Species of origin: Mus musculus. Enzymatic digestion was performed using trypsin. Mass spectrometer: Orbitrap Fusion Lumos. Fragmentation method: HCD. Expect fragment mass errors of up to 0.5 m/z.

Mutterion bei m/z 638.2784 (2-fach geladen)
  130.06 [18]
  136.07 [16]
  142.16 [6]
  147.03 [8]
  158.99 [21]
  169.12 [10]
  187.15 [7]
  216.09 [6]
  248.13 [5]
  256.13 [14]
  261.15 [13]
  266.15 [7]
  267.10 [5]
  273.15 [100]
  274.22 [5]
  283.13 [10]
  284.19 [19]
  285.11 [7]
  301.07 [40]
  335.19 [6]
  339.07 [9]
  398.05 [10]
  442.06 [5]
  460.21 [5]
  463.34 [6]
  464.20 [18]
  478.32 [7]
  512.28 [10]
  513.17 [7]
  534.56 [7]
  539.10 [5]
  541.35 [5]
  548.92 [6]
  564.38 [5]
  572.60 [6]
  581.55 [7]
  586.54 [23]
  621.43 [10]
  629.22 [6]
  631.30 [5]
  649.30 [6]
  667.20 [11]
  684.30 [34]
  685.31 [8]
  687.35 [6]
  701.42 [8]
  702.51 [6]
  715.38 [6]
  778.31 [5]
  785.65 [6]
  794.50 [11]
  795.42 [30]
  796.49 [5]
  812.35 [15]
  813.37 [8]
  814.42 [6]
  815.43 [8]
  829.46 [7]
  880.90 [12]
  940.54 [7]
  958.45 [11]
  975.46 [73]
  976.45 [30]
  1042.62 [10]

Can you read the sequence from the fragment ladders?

Neutral precursor mass: 1274.542 Da, from m/z 638.2784 at charge 2+.

Beginning at water plus a proton (19.018), read the y ions from the C-terminus:
y1 147.03: +128.01 = K/Q
y2 261.15: +114.12 = N
y4 512.28: +251.13 = a gap that fits H + N (order open)
y6 684.30: +172.02 = a gap that fits A + T, or D + G (order open)
y7 812.35: +128.05 = K/Q
y8 975.46: +163.11 = Y
Between the last y ion and the whole peptide (MH+): 300.09 = a gap that fits H + Y, or N + W (order open)

From a start of one proton (1.007), the b ions read from the N-terminal end:
b2 301.07: +300.06 = a gap that fits H + Y, or N + W (order open)
b3 464.20: +163.13 = Y
b5 649.30: +185.10 = a gap that fits A + N, or G + K/Q (order open)

Across the two ladders, b 649.30 to the complement of y 684.30: 57.04 = G
Across the two ladders, b 649.30 to the complement of y 512.28: 114.98 = D

These steps get as far as <gap 300.06>Y(K/Q)GD<gap 251.13>N(K/Q), leaving the gaps open.

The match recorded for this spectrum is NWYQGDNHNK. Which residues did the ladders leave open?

300.06 Da is NW, whose residues add up to 300.122.
251.13 Da is NH, whose residues add up to 251.102.
The whole peptide comes to 1274.543 Da, against 1274.542 measured.

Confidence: 99%
Fragment ions: y1 at 147.03; y2 at 261.15; y4 at 512.28; y6 at 684.30; y7 at 812.35; y8 at 975.46; b2 at 301.07; b3 at 464.20; b5 at 649.30; y1-NH3 at 130.06; y6-NH3 at 667.20; y7-NH3 at 795.42; y8-NH3 at 958.45; b2-H2O at 283.13; b2-NH3 at 284.19; b5-H2O at 631.30; a2 at 273.15; a4 at 564.38; p-H2O^2+ at 629.22; Imm-Y at 136.07; Imm-W at 158.99; y6 M+1 at 685.31; y7-NH3 M+1 at 796.49; y7 M+1 at 813.37; y8 M+1 at 976.45